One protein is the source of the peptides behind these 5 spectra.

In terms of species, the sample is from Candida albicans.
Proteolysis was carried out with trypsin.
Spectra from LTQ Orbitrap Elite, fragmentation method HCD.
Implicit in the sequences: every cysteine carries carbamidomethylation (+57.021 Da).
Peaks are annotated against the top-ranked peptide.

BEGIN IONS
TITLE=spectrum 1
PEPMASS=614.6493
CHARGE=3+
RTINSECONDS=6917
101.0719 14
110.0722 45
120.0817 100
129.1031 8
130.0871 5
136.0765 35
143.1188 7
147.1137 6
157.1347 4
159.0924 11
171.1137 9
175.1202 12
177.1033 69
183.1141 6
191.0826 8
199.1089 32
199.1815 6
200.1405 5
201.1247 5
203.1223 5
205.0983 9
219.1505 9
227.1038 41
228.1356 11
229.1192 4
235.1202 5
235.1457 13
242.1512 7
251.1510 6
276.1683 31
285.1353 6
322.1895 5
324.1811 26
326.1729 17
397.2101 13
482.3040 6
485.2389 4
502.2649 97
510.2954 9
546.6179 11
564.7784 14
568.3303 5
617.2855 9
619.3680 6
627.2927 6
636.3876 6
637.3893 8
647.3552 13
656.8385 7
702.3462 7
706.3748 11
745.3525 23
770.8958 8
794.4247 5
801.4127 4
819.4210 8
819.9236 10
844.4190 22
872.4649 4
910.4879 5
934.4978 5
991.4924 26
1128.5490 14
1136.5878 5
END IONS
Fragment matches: y1 +R (175.1202), y2 +T (276.1683), y4 +PE (502.2649), y6 +QD (745.3525), y7 +V (844.4190), y8 +F (991.4924), y9 +H (1128.5490), y9++ (564.7784), y11++ +AL (656.8385), y12++ +V (706.3748), y13++ +E (770.8958), y14++ +P (819.4210), y14+++ (546.6179), b2 +GF (205.0983), y4-NH3 (485.2389), a2 (177.1033), internal VA-CO (143.1188), internal VA (171.1137), internal PE-CO (199.1089), internal VQ-CO (200.1405), internal EV-CO (201.1247), internal PE (227.1038), internal VQ (228.1356), internal EV (229.1192), internal LH (251.1510), internal HF (285.1353), internal ALH (322.1895), internal PEV (326.1729), internal PEVA (397.2101), internal PEVAL (510.2954), internal PEVALH (647.3552), immonium Q (101.0719), immonium H (110.0722), immonium F (120.0817), y14++ iso1 (819.9236)
Best candidate: GFPEVALHFVQDPETR
P(correct): 99%

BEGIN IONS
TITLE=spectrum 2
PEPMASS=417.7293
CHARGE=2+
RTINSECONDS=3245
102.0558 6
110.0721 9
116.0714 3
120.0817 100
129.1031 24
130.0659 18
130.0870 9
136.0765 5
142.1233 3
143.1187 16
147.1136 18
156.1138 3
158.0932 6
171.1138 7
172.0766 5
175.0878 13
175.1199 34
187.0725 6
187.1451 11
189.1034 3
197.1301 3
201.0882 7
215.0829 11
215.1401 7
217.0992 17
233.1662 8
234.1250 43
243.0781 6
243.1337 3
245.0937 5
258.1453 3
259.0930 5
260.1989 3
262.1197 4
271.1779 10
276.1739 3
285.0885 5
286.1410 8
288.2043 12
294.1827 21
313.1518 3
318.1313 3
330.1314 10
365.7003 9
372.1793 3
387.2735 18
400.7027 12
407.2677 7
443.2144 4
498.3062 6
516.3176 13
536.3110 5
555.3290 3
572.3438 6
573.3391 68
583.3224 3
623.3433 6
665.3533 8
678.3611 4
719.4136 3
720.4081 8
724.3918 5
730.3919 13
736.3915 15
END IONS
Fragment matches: y1 +R (175.1199), y2 +L (288.2043), y3 +V (387.2735), y4 +E (516.3176), y5 +G (573.3391), y6 +F (720.4081), b2 +NF (262.1197), y1-NH3 (158.0932), y2-NH3 (271.1779), y4-H2O (498.3062), y5-H2O (555.3290), b2-NH3 (245.0937), a2 (234.1250), internal GE (187.0725), internal GEV (286.1410), immonium E (102.0558), immonium F (120.0817)
Best candidate: NFGEVLR
P(correct): 99%
Likely also present: VAEELFK/2 at m/z 418.23, with y1 (147.1136), b2 (171.1138), y2 (294.1827), y3 (407.2677), y4 (536.3110), y5 (665.3533), y6 (736.3915)

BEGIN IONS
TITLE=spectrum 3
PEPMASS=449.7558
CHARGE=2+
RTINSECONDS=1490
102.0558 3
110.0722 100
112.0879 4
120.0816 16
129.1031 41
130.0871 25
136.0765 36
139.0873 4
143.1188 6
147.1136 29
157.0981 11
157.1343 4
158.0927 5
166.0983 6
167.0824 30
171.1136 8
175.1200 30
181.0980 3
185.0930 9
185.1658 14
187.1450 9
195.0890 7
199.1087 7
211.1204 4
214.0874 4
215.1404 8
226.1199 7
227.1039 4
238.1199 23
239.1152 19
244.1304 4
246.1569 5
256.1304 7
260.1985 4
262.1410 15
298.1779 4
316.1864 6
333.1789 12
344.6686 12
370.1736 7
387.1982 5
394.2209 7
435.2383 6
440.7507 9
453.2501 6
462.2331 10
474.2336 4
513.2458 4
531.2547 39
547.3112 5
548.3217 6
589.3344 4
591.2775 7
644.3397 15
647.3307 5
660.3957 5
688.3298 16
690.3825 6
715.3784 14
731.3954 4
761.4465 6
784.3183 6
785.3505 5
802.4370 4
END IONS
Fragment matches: y1 +K (147.1136), y2 +D (262.1410), y3 +A (333.1789), y5 +TI (547.3112), y6 +I (660.3957), y7 +T (761.4465), b2 +HT (239.1152), b4 +IT (453.2501), y1-H2O (129.1031), y1-NH3 (130.0871), y2-H2O (244.1304), b4-H2O (435.2383), b5-H2O (548.3217), a2 (211.1204), p-H2O++ (440.7507), internal TIT-H2O (298.1779), internal TIT (316.1864), immonium H (110.0722)
Best candidate: HTITIADK
P(correct): 99%

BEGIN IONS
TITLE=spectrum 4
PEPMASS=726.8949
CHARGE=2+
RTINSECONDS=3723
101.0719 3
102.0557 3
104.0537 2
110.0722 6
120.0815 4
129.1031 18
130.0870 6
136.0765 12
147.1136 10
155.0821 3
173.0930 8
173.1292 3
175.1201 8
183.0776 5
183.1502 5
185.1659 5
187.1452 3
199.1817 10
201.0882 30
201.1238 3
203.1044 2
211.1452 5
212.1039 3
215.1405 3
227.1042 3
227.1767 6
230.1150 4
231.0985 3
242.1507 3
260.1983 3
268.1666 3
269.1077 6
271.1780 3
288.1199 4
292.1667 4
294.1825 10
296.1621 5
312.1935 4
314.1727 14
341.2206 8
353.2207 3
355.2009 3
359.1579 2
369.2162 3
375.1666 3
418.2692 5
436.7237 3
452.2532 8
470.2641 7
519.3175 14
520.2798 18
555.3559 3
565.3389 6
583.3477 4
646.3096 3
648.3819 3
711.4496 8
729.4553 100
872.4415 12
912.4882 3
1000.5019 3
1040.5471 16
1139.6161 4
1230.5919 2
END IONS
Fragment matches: y1 +K (147.1136), y2 +F (294.1825), y4 +PE (520.2798), y5 +K (648.3819), y7 +TY (912.4882), y9 +GA (1040.5471), y10 +V (1139.6161), b2 +EA (201.0882), b3 +L (314.1727), b5 +VG (470.2641), y1-H2O (129.1031), y1-NH3 (130.0870), b2-H2O (183.0776), b3-H2O (296.1621), b5-H2O (452.2532), a1 (102.0557), a2 (173.0930), internal GAT-H2O (212.1039), internal GAT (230.1150), internal ALVG (341.2206), internal KPE (355.2009), immonium F (120.0815), immonium Y (136.0765)
Best candidate: EALVGATYKPEFK
P(correct): 99%

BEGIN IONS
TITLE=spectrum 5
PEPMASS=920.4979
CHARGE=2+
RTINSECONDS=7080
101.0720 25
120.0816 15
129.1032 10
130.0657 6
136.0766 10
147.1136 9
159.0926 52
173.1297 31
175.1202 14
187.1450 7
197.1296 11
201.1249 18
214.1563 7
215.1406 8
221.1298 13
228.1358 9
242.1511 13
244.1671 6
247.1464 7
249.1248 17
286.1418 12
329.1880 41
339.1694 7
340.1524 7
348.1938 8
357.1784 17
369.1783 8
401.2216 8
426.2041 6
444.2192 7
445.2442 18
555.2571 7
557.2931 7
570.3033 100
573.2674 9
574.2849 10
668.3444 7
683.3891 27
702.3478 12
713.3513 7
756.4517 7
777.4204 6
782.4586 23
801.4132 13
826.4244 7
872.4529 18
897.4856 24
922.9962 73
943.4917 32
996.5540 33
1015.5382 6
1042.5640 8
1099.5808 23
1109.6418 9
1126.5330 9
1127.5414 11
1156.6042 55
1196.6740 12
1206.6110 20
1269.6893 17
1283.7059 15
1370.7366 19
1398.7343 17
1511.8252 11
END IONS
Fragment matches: y1 +R (175.1202), y6 (570.3033), y7 +L (683.3891), y8 +V (782.4586), y9 +D (897.4856), y10 +V (996.5540), y11 +I (1109.6418), y12 +S (1196.6740), y13 +S (1283.7059), y14 +D (1398.7343), b2 +TV (201.1249), b3 +Q (329.1880), b5 +LD (557.2931), b7-H2O (713.3513), a2 (173.1297), internal PGSP (339.1694), internal QLD (357.1784), immonium Q (101.0720)
Best candidate: TVQLDSSIVDVLPGSPGR
P(correct): 99%
Likely also present: GDLWTLGGVAAVQESGGPK/2 at m/z 921.47, with y1 (147.1136), y2 (244.1671), b3 (286.1418), y5 (445.2442), b5 (573.2674), y6 (574.2849), y7 (702.3478), y8 (801.4132), y9 (872.4529), y10 (943.4917), y11 (1042.5640), y12 (1099.5808), y13 (1156.6042), y14 (1269.6893), y15 (1370.7366)

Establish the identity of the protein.
Coatomer subunit alpha (CAALFM_C301720CA, A0A1D8PJB0).

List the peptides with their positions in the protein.
TVQLDSSIVDVLPGSPGR (457-474), HTITIADK (520-527), NFGEVLR (618-624), GFPEVALHFVQDPETR (644-659), EALVGATYKPEFK (1186-1198).

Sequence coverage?
The covered part amounts to 62 of 1221 residues (5%).